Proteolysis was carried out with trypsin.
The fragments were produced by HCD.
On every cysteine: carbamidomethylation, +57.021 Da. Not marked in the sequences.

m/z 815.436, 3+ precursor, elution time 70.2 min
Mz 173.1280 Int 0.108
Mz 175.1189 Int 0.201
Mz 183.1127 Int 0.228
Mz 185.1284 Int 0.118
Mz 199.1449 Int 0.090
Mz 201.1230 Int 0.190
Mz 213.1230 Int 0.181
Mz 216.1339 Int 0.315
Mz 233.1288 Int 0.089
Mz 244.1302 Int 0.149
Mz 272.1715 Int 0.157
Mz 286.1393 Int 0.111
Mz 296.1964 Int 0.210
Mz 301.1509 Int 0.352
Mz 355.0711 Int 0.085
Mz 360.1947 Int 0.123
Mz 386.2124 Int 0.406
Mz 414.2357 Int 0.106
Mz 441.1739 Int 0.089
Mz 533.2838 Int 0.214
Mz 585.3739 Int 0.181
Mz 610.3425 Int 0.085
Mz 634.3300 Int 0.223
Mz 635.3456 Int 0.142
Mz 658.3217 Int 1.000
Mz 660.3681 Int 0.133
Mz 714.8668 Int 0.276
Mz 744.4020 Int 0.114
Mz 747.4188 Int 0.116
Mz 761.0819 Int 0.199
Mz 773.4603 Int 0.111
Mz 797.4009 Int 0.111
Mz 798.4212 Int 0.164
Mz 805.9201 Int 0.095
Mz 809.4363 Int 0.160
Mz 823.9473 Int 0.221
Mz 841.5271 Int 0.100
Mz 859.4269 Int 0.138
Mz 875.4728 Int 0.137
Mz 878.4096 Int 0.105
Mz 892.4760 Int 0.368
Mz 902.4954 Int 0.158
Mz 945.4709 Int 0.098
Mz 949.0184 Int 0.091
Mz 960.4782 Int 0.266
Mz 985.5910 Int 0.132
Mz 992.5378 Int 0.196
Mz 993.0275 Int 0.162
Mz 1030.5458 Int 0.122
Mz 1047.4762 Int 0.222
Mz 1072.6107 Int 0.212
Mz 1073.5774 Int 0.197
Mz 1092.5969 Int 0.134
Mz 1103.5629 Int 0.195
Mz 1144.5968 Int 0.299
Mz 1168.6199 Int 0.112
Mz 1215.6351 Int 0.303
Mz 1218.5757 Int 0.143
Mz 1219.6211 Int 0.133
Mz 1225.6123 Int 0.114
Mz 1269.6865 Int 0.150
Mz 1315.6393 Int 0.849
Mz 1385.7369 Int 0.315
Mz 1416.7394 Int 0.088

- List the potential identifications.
  YPSLSLHGIEGAFSGSGAKTVIPR (prob. 0.99)

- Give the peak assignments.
  175.1189: y1
233.1288: a2
272.1715: y2
585.3739: y5
610.3425: y12²⁺
761.0819: y23³⁺
798.4212: b7
809.4363: precursor-H2O³⁺
823.9473: y17²⁺
841.5271: y8
892.4760: y18²⁺
949.0184: y19²⁺
985.5910: y10
992.5378: y20²⁺
1072.6107: y11
1092.5969: y22²⁺
1225.6123: b12